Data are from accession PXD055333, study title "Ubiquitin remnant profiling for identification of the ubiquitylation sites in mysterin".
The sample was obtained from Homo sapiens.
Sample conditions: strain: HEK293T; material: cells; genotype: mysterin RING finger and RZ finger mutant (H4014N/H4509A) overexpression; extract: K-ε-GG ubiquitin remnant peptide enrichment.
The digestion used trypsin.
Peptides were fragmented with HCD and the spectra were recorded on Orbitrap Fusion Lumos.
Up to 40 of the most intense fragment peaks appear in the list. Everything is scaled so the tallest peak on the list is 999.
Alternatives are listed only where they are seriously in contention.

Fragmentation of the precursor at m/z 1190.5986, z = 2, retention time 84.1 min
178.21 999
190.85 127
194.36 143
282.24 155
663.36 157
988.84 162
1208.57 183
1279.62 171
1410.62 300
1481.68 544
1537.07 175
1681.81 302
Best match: LIEETISIAMATK[GG]ENMTSQR (high)
Mods: a diglycine remnant of ubiquitin on K13 | Molecular formula: C98H170N28O36S2 | Precursor error: +2.2 ppm | Bonds covered: 5 of 19 | Organism: Homo sapiens | Neutral mass: 2379.183 Da | Order not shown by the fragments: L1-I6, S7-I8, T12-R20
Peak assignments:
1208.57  y9
1279.62  y10
1410.62  y11
1481.68  y12
1681.81  y14